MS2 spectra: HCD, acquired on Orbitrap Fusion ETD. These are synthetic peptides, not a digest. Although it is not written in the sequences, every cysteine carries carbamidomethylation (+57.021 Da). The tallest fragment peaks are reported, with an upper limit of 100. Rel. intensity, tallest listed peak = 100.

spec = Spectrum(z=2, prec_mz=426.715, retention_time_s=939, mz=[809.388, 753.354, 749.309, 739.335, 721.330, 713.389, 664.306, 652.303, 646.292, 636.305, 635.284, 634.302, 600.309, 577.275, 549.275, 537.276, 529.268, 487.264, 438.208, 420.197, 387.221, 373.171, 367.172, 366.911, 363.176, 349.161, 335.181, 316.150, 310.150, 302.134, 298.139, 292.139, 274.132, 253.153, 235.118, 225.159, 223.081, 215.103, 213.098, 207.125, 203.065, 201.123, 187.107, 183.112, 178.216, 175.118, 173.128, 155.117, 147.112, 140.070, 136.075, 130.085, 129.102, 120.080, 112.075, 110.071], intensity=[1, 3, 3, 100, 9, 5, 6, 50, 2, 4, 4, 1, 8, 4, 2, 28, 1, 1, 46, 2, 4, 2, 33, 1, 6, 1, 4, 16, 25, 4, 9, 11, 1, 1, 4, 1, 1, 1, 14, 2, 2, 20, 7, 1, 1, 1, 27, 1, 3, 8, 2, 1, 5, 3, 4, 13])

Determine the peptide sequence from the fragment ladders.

Precursor record: m/z 426.715 | charge 2+ | neutral mass 851.415 Da.

y series, reading in from the C-terminus, initial value water plus a proton (19.018):
y2 213.098: +194.080 = perhaps G + H (order unknown)
y3 310.150: +97.052 = P
y4 367.172: +57.022 = G
y5 438.208: +71.036 = A
y6 537.276: +99.068 = V
y7 652.303: +115.027 = D
y8 739.335: +87.032 = S
Final y -> MH+: 113.09 = L/I

Start at 1.007 (a proton) and follow the b series from the N-terminus:
b2 201.123: +200.116 = perhaps L/I + S, or T + V (order unknown)
b3 316.150: +115.027 = D

What the steps support is LSDVAGP(194.080 Da); they leave the rest open. L is written for L/I.

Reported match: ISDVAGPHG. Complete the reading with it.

The gap of 194.080 is HG, calculated 194.080.
Peptide mass: 851.414 Da (calculated).

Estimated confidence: 0.99
Assignments:
y_2	213.10
y_3	310.15
y_4	367.17
y_5	438.21
y_6	537.28
y_7	652.30
y_8	739.34
b_2	201.12
b_3	316.15
y_3-H2O	292.14
y_4-H2O	349.16
y_8-H2O	721.33
b_2-H2O	183.11
b_3-H2O	298.14
a_2	173.13
int. DV-CO	187.11
int. SD	203.07
int. PH-CO	207.13
int. DV	215.10
int. PH	235.12
int. SDV	302.13
int. AGPH	363.18
int. SDVA	373.17
imm(H)	110.07